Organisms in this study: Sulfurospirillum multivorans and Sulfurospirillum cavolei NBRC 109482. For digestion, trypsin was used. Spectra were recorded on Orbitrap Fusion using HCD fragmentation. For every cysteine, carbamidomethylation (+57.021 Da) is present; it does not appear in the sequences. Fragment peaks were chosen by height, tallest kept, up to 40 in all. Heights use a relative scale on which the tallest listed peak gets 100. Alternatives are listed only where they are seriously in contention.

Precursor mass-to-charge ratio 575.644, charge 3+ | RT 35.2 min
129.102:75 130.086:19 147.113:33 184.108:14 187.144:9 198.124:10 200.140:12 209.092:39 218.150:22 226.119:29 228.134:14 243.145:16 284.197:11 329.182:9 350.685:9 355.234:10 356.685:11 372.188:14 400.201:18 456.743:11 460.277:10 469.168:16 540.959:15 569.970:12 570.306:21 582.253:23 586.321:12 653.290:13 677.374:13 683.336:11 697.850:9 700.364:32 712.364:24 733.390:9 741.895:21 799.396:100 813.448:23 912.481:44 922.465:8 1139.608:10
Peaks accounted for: 147.113 y1, 218.150 y2, 460.277 y4, 712.364 y6, 356.685 y6²⁺, 799.396 y7, 400.201 y7²⁺, 912.481 y8, 456.743 y8²⁺, 1139.608 y10, 570.306 y10²⁺, 677.374 y12²⁺, 741.895 y13²⁺, 243.145 b2, 372.188 b3, 586.321 b5, 700.364 b6, 350.685 b6²⁺, 813.448 b7, 697.850 b12²⁺, 129.102 y1-H2O, 130.086 y1-NH3, 200.140 y2-H2O, 226.119 b2-NH3, 683.336 b6-NH3, 569.970 precursor-NH3³⁺, 228.134 internal IN, 329.182 internal TIN, 469.168 internal SHDE
Ranking:
#1 NKETINIISHDEIAK	99%
Chemical formula: C74H125N21O26; Bond coverage: 11 of 14; Protein match: D-3-phosphoglycerate dehydrogenase (serA, A0AA86DXH8); Residues: 209-223; Protein's organism: Sulfurospirillum multivorans; Observed mass: 1723.910 Da; Residues the ladder does not order: N1-K2, T4-I5, H10-D11